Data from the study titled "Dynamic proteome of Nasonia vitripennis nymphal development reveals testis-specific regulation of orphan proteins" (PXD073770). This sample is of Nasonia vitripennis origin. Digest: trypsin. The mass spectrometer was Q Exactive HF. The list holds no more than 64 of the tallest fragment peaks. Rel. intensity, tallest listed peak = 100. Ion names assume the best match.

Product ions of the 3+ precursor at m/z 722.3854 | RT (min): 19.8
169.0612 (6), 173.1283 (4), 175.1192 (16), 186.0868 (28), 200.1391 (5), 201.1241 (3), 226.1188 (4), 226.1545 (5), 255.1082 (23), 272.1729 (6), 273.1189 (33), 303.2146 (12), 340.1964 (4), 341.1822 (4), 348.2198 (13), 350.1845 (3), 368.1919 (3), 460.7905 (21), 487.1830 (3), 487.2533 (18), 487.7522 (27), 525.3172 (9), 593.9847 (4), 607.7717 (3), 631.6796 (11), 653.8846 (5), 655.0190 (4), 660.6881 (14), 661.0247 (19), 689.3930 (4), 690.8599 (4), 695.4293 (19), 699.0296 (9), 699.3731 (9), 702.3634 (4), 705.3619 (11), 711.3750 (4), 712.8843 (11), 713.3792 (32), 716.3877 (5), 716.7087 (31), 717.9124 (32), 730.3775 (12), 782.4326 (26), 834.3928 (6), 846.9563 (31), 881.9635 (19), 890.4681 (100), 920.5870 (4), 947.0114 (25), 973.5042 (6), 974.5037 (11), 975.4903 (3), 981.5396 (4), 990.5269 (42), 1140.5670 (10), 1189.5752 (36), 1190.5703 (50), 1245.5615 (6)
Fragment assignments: y(1) +R 175.12 | y(2) +P 272.17 | y(6) 695.43 | y(6)(2+) 348.22 | y(8) +PK 920.59 | y(8)(2+) 460.79 | y(9)(2+) +E 525.32 | y(11)(2+) +KE 653.88 | y(12)(2+) +A 689.39 | y(13)(2+) +G 717.91 | y(14)(2+) +E 782.43 | y(15)(2+) +E 846.96 | y(16)(2+) +S 890.47 | y(17)(2+) +L 947.01 | y(17)(3+) 631.68 | y(18)(2+) +S 990.53 | y(18)(3+) 660.69 | b(2) +AN 186.09 | b(3) +S 273.12 | b(12) 1245.56 | y(16)-17(2+) 881.96 | b(2)-17 169.06 | b(3)-18 255.11 | b(4)-18 368.19 | prec-18(3+) 716.39 | prec-17(3+) 716.71 | internal SL-28 173.13 | internal AK 200.14 | internal SL 201.12 | internal PK 226.15 | y(18)(3+) iso1 661.02
Ranking: {"ANSLSEEGAKEEPKPVARPR": "very strong"}
PTMs: none; Molecular formula: C91H153N29O32; Bond coverage: 13 of 19; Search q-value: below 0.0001; Precursor neutral mass: 2164.134 Da; Order not fixed by the main ion series: A1-N2, K10-E11, P13-K14, P15-R18